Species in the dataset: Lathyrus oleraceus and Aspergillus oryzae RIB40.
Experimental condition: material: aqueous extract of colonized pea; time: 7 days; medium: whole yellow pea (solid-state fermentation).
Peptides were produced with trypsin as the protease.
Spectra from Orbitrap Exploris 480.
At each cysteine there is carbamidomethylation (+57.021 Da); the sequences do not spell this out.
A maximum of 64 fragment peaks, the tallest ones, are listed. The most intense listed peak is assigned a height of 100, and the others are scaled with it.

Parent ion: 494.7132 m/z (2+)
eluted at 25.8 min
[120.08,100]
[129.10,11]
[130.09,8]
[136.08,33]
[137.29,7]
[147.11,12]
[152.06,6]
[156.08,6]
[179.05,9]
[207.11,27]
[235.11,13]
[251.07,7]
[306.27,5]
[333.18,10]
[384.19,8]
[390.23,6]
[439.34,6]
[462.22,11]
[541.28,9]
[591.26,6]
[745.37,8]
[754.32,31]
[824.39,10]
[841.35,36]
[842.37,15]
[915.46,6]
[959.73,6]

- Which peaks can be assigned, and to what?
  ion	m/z
imm. F	120.08
y1-H2O	129.10
y1-NH3	130.09
imm. Y	136.08
y1	147.11
a2	207.11
b2	235.11
y3	333.18
y4	462.22
y5	591.26
y6	754.32
y7	841.35

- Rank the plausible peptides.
  FSYEEGEK
Match probability: 99%

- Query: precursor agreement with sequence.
  The calculated m/z equals 494.7165; accordingly, the error equals -6.8 ppm.

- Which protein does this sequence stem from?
  Alpha-glucosidase (agdA, Q12558, Aspergillus oryzae), residues 390 to 397.

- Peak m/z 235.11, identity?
  m/z 235.11 is labelled b2, which refers to the first 2 residues (FS), charge 1+.